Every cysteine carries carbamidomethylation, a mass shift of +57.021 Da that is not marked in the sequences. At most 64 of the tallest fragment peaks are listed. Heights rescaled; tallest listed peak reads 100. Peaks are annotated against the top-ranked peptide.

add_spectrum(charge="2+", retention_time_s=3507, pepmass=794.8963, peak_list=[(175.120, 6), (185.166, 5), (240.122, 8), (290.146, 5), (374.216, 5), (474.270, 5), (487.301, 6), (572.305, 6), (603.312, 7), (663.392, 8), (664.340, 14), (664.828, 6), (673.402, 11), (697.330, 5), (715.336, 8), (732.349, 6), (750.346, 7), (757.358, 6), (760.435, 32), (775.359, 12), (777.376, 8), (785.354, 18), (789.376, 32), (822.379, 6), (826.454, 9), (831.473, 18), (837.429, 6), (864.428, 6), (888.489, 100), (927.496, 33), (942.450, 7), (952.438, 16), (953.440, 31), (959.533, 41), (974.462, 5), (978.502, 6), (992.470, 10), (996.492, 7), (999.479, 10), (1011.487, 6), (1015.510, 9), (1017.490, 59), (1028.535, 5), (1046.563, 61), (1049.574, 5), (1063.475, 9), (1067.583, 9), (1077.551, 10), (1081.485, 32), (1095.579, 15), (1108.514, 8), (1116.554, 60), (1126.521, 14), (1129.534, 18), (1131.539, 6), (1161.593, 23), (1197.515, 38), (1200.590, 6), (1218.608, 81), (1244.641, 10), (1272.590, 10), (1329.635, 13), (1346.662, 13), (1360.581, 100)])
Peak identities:
175.120	y1
374.216	y4
487.301	y5
664.828	y15-H2O(2+)
673.402	y7
760.435	y8
831.473	y9
888.489	y10
959.533	y11
1046.563	y12
1161.593	y13
1200.590	y14-H2O
1218.608	y14
1329.635	y15-NH3
1346.662	y15
Best candidate: LEQGDSAGASSVLGAAR
Posterior probability: 0.90
Modifications: none; Formula: C64H109N21O26; Calculated monoisotopic mass: 1587.7853 Da; Backbone bonds with an ion: 12 of 16; Protein: Signal recognition particle subunit SRP72 (TGRH88_005910, A0A7J6KEE9); Position in protein: 449-465; Measured neutral mass: 1587.778 Da; Order not fixed by the main ion series: L1-E2, S11-V12, G14-A16

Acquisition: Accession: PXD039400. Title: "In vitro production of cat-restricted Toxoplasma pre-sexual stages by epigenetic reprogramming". The study covers Homo sapiens and Toxoplasma gondii RH. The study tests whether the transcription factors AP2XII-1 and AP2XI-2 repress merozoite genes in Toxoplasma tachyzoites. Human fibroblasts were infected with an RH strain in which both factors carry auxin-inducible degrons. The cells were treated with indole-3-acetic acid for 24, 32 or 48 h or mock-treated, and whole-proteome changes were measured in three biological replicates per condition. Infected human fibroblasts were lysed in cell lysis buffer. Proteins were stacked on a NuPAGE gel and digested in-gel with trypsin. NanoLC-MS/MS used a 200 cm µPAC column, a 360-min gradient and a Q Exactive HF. Experimental condition: strain: RH AP2XII-1 mAID / AP2XI-2 mAID; material: infected human foreskin fibroblast cells; genotype: AP2XII-1 and AP2XI-2 conditional double knockdown (auxin-inducible degron); treatment: indole-3-acetic acid (AP2 depletion); time: 48 h; medium: DMEM with 10% fetal bovine serum. Protein cleavage by trypsin. MS instrument: Q Exactive HF.